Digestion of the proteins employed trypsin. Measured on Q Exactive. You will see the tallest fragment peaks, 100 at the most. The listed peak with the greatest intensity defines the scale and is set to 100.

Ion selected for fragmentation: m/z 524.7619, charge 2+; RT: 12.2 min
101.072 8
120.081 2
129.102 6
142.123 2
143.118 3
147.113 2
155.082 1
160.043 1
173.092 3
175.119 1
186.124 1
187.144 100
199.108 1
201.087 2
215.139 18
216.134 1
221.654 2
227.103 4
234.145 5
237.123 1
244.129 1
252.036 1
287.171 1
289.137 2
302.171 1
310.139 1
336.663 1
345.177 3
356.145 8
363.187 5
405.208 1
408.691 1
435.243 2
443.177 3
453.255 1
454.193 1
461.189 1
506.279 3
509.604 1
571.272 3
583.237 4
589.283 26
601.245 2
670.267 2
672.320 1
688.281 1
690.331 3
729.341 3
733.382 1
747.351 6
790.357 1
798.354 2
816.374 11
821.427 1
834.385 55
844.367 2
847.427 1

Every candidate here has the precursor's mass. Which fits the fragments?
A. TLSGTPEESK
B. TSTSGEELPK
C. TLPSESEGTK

A, i.e. TLSGTPEESK.

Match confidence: high, 99%
Annotated peaks: 129.102 [y1-H2O+] | 147.113 [y1+] | 187.144 [a2+] | 199.108 [internal-TP] | 215.139 [b2+] | 216.134 [y2-H2O+] | 227.103 [internal-PE] | 234.145 [y2+] | 302.171 [b3+] | 336.663 [y6-H2O++] | 345.177 [y3-H2O+] | 356.145 [internal-PEE] | 363.187 [y3+] | 408.691 [y8-H2O++] | 443.177 [internal-PEES] | 571.272 [y5-H2O+] | 589.283 [y5+] | 672.320 [y6-H2O+] | 690.331 [y6+] | 729.341 [y7-H2O+] | 747.351 [y7+] | 816.374 [y8-H2O+] | 834.385 [y8+]